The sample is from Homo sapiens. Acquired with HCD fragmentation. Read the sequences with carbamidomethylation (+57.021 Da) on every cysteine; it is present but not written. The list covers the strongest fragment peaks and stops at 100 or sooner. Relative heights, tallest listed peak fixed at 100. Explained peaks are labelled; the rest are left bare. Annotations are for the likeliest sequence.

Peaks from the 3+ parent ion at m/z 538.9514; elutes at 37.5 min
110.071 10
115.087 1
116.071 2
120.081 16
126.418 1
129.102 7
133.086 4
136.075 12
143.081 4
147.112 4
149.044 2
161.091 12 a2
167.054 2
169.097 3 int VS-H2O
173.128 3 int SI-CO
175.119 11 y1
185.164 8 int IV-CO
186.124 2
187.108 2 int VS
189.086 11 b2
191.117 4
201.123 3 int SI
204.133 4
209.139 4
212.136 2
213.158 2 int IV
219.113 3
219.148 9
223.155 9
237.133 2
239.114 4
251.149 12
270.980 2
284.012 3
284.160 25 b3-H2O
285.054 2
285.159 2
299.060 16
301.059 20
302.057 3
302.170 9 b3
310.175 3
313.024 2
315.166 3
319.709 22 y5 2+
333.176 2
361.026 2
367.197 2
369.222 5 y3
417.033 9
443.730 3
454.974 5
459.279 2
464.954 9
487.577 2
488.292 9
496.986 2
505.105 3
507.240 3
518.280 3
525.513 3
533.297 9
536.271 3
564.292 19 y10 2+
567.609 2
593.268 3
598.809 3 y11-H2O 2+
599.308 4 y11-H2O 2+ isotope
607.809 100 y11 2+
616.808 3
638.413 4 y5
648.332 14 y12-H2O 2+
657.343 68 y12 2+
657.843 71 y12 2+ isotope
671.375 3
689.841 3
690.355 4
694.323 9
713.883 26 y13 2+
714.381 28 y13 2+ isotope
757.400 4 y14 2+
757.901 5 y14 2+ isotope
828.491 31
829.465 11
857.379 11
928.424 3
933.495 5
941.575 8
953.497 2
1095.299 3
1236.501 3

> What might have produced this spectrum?
TSIVSGTSEDLRPPR
Reliability: confident, 99%

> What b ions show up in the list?
b2 and b3.